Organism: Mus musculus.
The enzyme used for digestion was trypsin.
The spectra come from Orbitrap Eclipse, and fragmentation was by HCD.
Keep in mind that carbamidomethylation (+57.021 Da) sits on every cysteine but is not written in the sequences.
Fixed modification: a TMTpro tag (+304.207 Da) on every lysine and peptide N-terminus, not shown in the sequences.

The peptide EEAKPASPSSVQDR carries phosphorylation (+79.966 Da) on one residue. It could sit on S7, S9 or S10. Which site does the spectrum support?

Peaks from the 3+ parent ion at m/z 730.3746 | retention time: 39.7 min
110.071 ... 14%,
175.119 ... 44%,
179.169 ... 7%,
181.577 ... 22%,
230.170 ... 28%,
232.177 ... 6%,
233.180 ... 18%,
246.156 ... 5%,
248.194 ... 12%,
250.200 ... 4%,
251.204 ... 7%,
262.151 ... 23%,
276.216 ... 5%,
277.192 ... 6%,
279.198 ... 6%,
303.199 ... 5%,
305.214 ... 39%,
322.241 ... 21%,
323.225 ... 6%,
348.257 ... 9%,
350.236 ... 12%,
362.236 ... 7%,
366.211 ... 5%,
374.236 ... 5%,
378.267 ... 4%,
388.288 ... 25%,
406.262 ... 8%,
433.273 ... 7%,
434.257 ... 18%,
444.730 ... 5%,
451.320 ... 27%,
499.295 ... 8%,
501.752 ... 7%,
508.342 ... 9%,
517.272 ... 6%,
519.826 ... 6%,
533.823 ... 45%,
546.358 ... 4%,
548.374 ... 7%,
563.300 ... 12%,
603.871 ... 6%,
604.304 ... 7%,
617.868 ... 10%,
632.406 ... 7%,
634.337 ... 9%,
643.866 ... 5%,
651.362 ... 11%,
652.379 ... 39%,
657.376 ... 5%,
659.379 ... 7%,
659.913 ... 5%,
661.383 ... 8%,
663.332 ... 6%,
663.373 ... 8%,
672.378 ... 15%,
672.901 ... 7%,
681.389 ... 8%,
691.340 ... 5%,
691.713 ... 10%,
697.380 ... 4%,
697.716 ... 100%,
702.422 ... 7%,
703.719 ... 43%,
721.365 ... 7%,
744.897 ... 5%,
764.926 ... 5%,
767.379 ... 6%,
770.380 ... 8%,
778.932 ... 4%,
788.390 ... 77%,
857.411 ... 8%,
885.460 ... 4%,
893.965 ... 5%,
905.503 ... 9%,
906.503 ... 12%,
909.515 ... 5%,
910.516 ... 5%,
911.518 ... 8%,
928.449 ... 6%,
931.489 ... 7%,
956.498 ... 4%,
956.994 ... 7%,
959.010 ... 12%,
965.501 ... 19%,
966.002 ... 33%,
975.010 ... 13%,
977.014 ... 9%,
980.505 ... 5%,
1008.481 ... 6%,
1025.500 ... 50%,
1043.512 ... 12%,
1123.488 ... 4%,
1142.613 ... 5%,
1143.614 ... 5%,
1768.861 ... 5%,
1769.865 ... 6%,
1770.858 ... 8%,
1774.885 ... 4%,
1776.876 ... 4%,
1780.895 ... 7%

Localization to S7 is in line with y_6 at 691.340 and y_7 at 788.390; localization to S9 is not. A fit to y_5 at 604.304, y_6 at 691.340 and y_7 at 788.390 is obtained with S7 and not with S10. Site: S7. Peptide: EEAKPAS(+79.97)PSSVQDR.

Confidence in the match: 99%
Fragment matches:
- y_1, 175.119
- cleaved tag, 305.214
- a_1, 406.262
- b_1, 434.257
- y_4, 517.272
- b_4++, 533.823
- b_2, 563.300
- y_5, 604.304
- b_6++, 617.868
- b_3, 634.337
- b_7-H3PO4++, 652.379
- y_6, 691.340
- prec-H3PO4+++, 697.716
- y_12-H3PO4++, 764.926
- y_7-H2O, 770.380
- y_7, 788.390
- y_8-H3PO4, 857.411
- y_9-H3PO4, 928.449
- b_13-H3PO4++, 959.010
- y_10-H3PO4, 1025.500
- y_10, 1123.488